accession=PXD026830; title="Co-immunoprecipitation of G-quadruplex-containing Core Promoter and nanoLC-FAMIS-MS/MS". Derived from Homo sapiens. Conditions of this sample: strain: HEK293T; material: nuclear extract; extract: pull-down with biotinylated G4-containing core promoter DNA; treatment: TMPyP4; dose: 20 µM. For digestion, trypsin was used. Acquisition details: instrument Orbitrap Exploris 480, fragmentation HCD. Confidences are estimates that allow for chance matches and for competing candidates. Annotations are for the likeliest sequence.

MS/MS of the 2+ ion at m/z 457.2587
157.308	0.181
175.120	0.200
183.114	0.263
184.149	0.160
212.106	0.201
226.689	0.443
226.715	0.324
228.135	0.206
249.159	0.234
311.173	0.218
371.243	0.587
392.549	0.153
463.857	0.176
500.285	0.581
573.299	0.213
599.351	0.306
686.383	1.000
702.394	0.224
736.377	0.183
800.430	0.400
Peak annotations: 175.120 (y1); 228.135 (b2); 371.243 (y3); 500.285 (y4); 599.351 (y5); 686.383 (y6); 800.430 (y7)
Proposed peptide: LNSVEPVR, very strong, 99%
Mass error: -0.0 ppm
Neutral mass: 912.503 Da
Order taken from the database: P6-V7